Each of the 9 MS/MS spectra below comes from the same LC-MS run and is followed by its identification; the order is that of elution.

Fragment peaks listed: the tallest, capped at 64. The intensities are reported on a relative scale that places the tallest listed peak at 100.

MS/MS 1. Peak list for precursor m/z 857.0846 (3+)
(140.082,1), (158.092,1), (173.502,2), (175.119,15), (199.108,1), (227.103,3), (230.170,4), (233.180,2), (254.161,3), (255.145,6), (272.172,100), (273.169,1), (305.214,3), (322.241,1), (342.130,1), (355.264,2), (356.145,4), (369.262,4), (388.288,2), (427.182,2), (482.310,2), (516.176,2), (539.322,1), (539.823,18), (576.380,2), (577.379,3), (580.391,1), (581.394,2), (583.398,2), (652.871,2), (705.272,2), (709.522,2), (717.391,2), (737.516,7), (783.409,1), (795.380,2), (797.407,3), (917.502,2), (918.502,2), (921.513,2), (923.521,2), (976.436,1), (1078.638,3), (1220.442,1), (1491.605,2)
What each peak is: 158.092 y1-NH3 | 175.119 y1 | 199.108 internal-PE-CO | 227.103 internal-PE | 254.161 y2-H2O | 255.145 y2-NH3 | 272.172 y2 | 305.214 intact tag | 342.130 internal-PED | 356.145 internal-PEE | 369.262 b1^2 | 427.182 internal-PEEA | 482.310 b3^2 | 516.176 internal-PEEC(+57.02) | 539.823 b4^2 | 652.871 b6^2 | 705.272 internal-PEEAYD | 709.522 a1 | 717.391 b7^2 | 737.516 b1 | 797.407 b8^2 | 976.436 y8 | 1078.638 b4 | 1491.605 y12
First choice: (+304.21)-K(+304.21)PEDPEEC(+57.02)PEEAYDPR (99%)
Calculated monoisotopic mass: 2568.2299 Da; Precursor mass error: +0.8 ppm; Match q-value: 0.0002

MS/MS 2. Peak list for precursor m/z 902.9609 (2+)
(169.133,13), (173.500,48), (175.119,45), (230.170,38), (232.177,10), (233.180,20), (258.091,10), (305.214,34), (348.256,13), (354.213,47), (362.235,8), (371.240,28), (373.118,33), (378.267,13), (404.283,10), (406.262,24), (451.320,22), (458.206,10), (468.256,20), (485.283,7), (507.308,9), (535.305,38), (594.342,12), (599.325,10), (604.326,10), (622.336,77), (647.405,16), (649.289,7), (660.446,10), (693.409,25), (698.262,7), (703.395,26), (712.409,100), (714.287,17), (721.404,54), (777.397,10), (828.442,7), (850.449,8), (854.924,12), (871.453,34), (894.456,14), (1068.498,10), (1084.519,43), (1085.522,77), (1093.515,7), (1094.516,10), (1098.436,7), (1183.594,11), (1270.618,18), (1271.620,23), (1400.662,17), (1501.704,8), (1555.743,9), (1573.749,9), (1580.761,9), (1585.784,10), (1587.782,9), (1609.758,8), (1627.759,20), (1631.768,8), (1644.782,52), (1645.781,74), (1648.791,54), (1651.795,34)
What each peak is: 175.119 y1 | 258.091 internal-PC(+57.02) | 305.214 intact tag | 354.213 y3-NH3 | 371.240 y3 | 373.118 internal-PC(+57.02)D | 378.267 a1 | 406.262 b1 | 468.256 y4-NH3 | 485.283 y4 | 507.308 a2 | 535.305 b2 | 594.342 a3 | 599.325 y5 | 604.326 b3-H2O | 622.336 b3 | 693.409 a4 | 703.395 b4-H2O | 712.409 y6 | 714.287 internal-PC(+57.02)DINN | 721.404 b4 | 894.456 precursor-NH3^2 | 1084.519 y9 | 1093.515 b7 | 1094.516 b7 M+1 | 1183.594 y10 | 1270.618 y11 | 1271.620 y11 M+1
First choice: (+304.21)-TESVPC(+57.02)DINNPVR (99%)
Calculated monoisotopic mass: 1803.9110 Da; Precursor mass error: -2.1 ppm; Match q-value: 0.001; From protein: Kinase suppressor of ras 2 (Ksr2, M0RBD3); Protein's organism: Rattus norvegicus

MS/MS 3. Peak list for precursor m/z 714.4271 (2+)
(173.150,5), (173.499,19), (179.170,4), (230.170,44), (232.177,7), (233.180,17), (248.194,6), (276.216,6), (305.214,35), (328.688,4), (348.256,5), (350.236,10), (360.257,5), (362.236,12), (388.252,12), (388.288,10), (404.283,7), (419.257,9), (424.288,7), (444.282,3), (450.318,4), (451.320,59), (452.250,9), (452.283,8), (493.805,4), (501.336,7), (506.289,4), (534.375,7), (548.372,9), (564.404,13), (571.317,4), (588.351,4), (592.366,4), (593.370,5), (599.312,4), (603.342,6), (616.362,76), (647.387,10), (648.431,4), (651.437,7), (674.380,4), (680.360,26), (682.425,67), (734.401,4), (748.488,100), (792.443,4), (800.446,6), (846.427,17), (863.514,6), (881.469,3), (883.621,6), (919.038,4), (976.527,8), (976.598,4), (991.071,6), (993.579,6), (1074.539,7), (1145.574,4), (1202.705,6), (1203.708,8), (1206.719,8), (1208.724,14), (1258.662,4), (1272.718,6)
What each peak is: 305.214 intact tag | 451.320 y1 | 452.250 b1 | 501.336 b2-CH4SO | 564.404 y2 | 616.362 b3-CH4SO | 651.437 y3 | 680.360 b3 | 682.425 precursor-CH4SO^2 | 748.488 y4 | 800.446 b5-CH4SO | 846.427 b5-H2O | 863.514 y5 | 976.598 y6
First choice: (+304.21)-M(+15.99)LDPSIK(+304.21) (99%)
Calculated monoisotopic mass: 1426.8351 Da; Precursor mass error: +3.2 ppm; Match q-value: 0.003; From protein: Methionine adenosyltransferase 2 subunit beta (Mat2b, Q5U2R0); Protein's organism: Rattus norvegicus

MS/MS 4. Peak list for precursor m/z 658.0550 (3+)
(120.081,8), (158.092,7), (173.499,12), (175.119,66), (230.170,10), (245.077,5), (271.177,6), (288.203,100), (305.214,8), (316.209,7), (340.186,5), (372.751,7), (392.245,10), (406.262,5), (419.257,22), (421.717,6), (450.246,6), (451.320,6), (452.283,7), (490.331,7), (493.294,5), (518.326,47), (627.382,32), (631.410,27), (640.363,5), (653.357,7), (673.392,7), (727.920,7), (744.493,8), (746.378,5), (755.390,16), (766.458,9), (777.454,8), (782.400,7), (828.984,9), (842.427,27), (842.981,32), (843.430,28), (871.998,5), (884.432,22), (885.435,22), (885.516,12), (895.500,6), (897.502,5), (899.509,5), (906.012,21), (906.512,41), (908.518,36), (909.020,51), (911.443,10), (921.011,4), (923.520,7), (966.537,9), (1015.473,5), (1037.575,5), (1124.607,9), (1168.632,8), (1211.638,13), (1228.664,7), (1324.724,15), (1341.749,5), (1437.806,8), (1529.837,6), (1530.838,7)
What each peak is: 158.092 y1-NH3 | 175.119 y1 | 271.177 y2-NH3 | 288.203 y2 | 305.214 intact tag | 340.186 internal-PLE | 392.245 y6^2 | 419.257 b1 | 490.331 a2 | 518.326 b2 | 627.382 y5 | 631.410 b3 | 673.392 b10^2 | 727.920 y13^2 | 744.493 b4 | 766.458 y6-NH3 | 777.454 y14^2 | 842.981 b13^2 | 895.500 y7-NH3 | 966.537 y8-NH3 | 1037.575 y9-NH3 | 1124.607 y10-NH3 | 1211.638 y11-NH3 | 1228.664 y11 | 1324.724 y12-NH3 | 1341.749 y12 | 1437.806 y13-NH3
First choice: (+304.21)-NVILSSAAERPLEIR (99%)
Calculated monoisotopic mass: 1971.1438 Da; Precursor mass error: -0.3 ppm; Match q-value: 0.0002; From protein: Ribonuclease P/MRP subunit p30 (Rpp30, A0A8I6AG83); Protein's organism: Rattus norvegicus

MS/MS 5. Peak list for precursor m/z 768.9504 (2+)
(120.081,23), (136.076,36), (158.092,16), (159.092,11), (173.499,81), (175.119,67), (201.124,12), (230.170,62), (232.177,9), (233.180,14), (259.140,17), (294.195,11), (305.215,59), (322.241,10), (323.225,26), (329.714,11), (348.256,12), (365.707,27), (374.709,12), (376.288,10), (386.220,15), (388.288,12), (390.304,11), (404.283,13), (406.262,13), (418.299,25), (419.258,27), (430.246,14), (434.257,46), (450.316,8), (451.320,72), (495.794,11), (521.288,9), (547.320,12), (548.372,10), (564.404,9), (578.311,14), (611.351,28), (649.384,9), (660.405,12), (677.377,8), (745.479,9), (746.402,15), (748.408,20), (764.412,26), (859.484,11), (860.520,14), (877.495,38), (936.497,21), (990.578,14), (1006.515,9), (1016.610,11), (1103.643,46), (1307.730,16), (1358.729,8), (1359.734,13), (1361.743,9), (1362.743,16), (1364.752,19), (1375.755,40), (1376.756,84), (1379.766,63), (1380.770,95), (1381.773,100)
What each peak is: 158.092 y1-NH3 | 175.119 y1 | 259.140 y2-NH3 | 305.215 intact tag | 406.262 a1 | 434.257 b1 | 521.288 b2 | 547.320 y5 | 578.311 b3 | 649.384 a4 | 660.405 y6 | 677.377 b4 | 746.402 b5-H2O | 764.412 b5 | 859.484 b6-H2O | 860.520 y8 | 877.495 b6 | 990.578 b7 | 1016.610 y10 | 1103.643 y11
First choice: (+304.21)-ESGVSLIATVTR (99%)
Calculated monoisotopic mass: 1535.8844 Da; Precursor mass error: +1.2 ppm; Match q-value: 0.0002; From protein: Dedicator of cytokinesis protein 4 (Dock4, A0A8I5ZNR8); Protein's organism: Rattus norvegicus

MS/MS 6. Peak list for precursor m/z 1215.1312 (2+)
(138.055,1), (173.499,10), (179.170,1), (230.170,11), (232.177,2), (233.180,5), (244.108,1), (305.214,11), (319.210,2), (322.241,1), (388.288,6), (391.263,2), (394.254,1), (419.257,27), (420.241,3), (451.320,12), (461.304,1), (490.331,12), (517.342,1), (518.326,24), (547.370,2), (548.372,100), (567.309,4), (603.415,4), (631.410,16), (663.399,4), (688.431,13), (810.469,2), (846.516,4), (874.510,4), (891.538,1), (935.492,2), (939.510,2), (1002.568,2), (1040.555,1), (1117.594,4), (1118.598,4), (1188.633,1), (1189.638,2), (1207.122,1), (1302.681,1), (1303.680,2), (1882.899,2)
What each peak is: 244.108 internal-GW | 305.214 intact tag | 391.263 a1 | 419.257 b1 | 451.320 y1 | 490.331 a2 | 518.326 b2 | 548.372 y2 | 603.415 a3 | 631.410 b3 | 663.399 y3 | 688.431 b4 | 810.469 y4 | 846.516 a5 | 874.510 b5 | 939.510 y5 | 1002.568 b6 | 1040.555 y6 | 1117.594 b7 | 1118.598 b7 M+1 | 1188.633 b8 | 1189.638 b8 M+1 | 1302.681 b9
First choice: (+304.21)-NVLGWQDANSTEFDPK(+304.21) (99%)
Calculated monoisotopic mass: 2428.2520 Da; Precursor mass error: -1.7 ppm; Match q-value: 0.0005; From protein: CTP synthase (Ctps1, A0ABK0L143); Protein's organism: Rattus norvegicus

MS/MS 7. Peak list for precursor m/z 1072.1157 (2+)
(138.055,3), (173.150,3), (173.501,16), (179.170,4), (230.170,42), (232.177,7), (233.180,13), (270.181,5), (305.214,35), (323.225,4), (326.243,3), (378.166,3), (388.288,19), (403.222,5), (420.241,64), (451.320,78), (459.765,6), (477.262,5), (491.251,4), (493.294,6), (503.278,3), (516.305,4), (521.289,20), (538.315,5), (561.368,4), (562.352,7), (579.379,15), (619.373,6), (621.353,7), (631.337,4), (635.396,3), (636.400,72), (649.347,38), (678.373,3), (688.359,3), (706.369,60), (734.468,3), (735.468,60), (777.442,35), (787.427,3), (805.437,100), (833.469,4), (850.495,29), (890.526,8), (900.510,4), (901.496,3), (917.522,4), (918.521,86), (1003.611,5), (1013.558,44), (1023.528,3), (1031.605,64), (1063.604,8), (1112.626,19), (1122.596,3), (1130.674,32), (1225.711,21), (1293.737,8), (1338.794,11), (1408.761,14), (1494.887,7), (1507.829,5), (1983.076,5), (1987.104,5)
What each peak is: 270.181 internal-GVI | 305.214 intact tag | 326.243 internal-VIL | 378.166 internal-VYD | 420.241 b1 | 451.320 y1 | 491.251 internal-LVYD | 493.294 a2 | 503.278 b2-H2O | 521.289 b2 | 561.368 y2-H2O | 562.352 y2-NH3 | 579.379 y2 | 619.373 y3-NH3 | 621.353 a3 | 631.337 b3-H2O | 636.400 y3 | 649.347 b3 | 678.373 a4 | 688.359 b4-H2O | 706.369 b4 | 735.468 y4 | 777.442 a5 | 787.427 b5-H2O | 805.437 b5 | 833.469 y5-NH3 | 850.495 y5 | 890.526 a6 | 900.510 b6-H2O | 901.496 b6-NH3 | 918.521 b6 | 1003.611 a7 | 1013.558 y6 | 1031.605 b7 | 1063.604 precursor-NH3^2 | 1112.626 y7 | 1130.674 b8 | 1225.711 y8 | 1293.737 b9 | 1338.794 y9 | 1408.761 b10 | 1494.887 y11 | 1507.829 b11
First choice: (+304.21)-DTQGVILVYDVGQK(+304.21) (99%)
Calculated monoisotopic mass: 2142.2182 Da; Precursor mass error: -0.6 ppm; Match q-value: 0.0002; From protein: DnaJ homolog subfamily C member 27 (Dnajc27, Q6IML7); Protein's organism: Rattus norvegicus

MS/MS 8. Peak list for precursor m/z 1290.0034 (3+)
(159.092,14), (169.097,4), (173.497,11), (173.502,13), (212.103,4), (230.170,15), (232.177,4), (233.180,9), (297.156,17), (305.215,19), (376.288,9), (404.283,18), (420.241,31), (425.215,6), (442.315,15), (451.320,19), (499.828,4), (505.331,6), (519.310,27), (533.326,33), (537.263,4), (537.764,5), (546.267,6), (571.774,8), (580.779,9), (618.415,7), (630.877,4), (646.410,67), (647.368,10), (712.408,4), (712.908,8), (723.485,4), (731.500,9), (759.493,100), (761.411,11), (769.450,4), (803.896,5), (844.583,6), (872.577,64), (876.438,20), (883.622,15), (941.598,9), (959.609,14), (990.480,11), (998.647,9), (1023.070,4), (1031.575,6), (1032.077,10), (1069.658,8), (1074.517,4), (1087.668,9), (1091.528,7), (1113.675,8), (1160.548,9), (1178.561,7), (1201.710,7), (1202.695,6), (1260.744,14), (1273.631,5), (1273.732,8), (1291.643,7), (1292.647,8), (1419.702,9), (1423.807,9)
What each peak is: 159.092 imm(W) | 297.156 internal-PAQ | 305.215 intact tag | 376.288 a1 | 404.283 b1 | 425.215 internal-PAQQ | 442.315 y2^2 | 451.320 y1 | 499.828 y3^2 | 519.310 b2 | 630.877 y5^2 | 647.368 b3 | 712.408 y6^2 | 761.411 b4 | 876.438 b5 | 883.622 y2 | 990.480 b6 | 998.647 y3 | 1023.070 y12-NH3^2 | 1031.575 y12^2 | 1032.077 y12^2 M+1 | 1091.528 b7 | 1113.675 y4 | 1160.548 b8-H2O | 1178.561 b8 | 1260.744 y5 | 1273.631 b9-H2O | 1291.643 b9 | 1292.647 b9 M+1 | 1419.702 b10 | 1423.807 y6
First choice: (+304.21)-VDQNDNTSLQWSNPAQQTLYFDDK(+304.21)K(+304.21) (99%)
Calculated monoisotopic mass: 3866.9897 Da; Precursor mass error: -0.3 ppm; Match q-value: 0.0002; From protein: Cell adhesion molecule 2 (Cadm2, Q1WIM2); Protein's organism: Rattus norvegicus

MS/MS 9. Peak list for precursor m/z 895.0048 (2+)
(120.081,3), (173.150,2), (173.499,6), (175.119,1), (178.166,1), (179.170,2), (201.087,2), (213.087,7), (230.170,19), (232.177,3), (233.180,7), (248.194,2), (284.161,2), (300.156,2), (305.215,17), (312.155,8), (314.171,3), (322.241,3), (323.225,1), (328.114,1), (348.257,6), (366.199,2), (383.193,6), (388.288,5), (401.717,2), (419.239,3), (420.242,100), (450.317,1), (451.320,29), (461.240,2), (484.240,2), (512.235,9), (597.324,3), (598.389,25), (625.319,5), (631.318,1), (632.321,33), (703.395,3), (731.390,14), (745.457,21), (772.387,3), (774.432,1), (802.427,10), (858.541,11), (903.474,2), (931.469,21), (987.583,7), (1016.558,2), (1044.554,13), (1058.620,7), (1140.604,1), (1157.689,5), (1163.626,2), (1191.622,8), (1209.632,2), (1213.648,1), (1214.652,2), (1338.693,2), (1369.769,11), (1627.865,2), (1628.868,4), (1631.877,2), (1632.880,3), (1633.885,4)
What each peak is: 120.081 imm(F) | 201.087 internal-AE | 213.087 internal-PD | 300.156 internal-VAE | 305.215 intact tag | 312.155 internal-PDV | 314.171 internal-AEL | 383.193 internal-PDVA | 420.242 b1 | 451.320 y1 | 461.240 internal-AELF | 512.235 internal-PDVAE | 598.389 y2 | 625.319 internal-PDVAEL | 632.321 b3 | 703.395 a4 | 731.390 b4 | 745.457 y3 | 774.432 a5 | 802.427 b5 | 858.541 y4 | 903.474 a6 | 931.469 b6 | 987.583 y5 | 1016.558 a7 | 1044.554 b7 | 1058.620 y6 | 1157.689 y7 | 1163.626 a8 | 1191.622 b8 | 1338.693 b9 | 1369.769 y9
First choice: (+304.21)-DPDVAELFFK(+304.21) (99%)
Calculated monoisotopic mass: 1787.9955 Da; Precursor mass error: -0.2 ppm; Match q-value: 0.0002; From protein: Serine/threonine-protein kinase TAO2 (Taok2, Q9JLS3); Protein's organism: Rattus norvegicus

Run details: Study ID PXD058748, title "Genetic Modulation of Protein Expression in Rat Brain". Sampled organism(s): Rattus norvegicus. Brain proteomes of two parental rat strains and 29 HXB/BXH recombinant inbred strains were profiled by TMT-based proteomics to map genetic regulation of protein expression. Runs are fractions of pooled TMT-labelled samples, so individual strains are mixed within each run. Experimental condition: material: whole brain. Proteolytic enzyme: trypsin. Instrument: Orbitrap Fusion; fragmentation: HCD.